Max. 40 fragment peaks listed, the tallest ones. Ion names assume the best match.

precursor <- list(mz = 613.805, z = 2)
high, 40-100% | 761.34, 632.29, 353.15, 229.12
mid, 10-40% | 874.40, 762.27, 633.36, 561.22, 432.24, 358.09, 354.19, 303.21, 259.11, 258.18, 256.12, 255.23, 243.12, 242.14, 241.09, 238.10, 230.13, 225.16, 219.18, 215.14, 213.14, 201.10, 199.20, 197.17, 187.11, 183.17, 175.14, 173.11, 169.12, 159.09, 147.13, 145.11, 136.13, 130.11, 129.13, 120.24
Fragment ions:
y1 +R 175.14
y2 +Q 303.21
y3 +E 432.24
y4 +E 561.22
y5 +A 632.29
y6 +E 761.34
y7 +L 874.40
b2 +(-17.03)-QL 225.16
b3 +Q 353.15
a2 197.17
b3 M+1 354.19
y5 M+1 633.36
y6 M+1 762.27
Best match: (-17.03)-QLQLEAEEQR 99%
Formula: C51H83N15O20 | Theoretical neutral mass: 1225.5939 Da | Source protein: Leucine-rich repeat-containing protein 47 (Lrrc47, Q505F5) | Position in protein: 414-423 | Species: Mus musculus | Observed mass: 1225.595 Da

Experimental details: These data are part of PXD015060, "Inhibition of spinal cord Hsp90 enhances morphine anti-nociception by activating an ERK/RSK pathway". Sample species: Mus musculus. Recorded for this sample: material: spinal cord lysate; extract: SDS-PAGE gel slice, in-gel trypsin digest. Spectra were acquired on Orbitrap Fusion Lumos. Fragment m/z values are accurate only to about 0.5.